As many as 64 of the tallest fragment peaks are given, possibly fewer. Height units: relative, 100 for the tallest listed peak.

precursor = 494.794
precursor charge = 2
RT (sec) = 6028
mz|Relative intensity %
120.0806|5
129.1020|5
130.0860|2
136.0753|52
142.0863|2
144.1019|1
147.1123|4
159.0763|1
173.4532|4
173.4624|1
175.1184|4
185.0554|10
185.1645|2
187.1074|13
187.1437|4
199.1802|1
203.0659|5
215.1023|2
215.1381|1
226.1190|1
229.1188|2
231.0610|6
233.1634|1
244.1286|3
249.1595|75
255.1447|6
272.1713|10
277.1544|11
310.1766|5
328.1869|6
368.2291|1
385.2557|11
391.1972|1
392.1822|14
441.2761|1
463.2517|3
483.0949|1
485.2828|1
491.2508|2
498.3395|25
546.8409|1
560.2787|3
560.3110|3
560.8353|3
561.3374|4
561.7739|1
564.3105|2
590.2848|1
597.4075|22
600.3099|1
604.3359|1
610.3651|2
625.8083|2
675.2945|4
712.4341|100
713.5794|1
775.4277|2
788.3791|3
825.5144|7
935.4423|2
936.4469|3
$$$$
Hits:
#1 YIDVLIPR: 0.99
Modified residues: none
Chemical formula: C47H77N11O12
Monoisotopic mass: 987.5753 Da
Matched intensity: 77%
Bond coverage: 7 of 7
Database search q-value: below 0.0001
Precursor neutral mass: 987.573 Da
Residues whose order the peaks leave open: none
Matched peaks:
ion	m/z
y6	712.4341
a2	249.1595
Imm-Y	136.0753
y4	498.3395
y5	597.4075
b3	392.1822
internal DV-CO	187.1074
b2	277.1544
y3	385.2557
y2	272.1713
y7	825.5144
y2-NH3	255.1447
internal IDV	328.1869
y1	175.1184
a4	463.2517
b4	491.2508
internal ID	229.1188
internal DV	215.1023
b5	604.3359
y3-NH3	368.2291

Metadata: The sample: material: cell lysate; treatment: vehicle (DMSO); time: 4 h. Cleaved with trypsin. Data acquired on Orbitrap Fusion.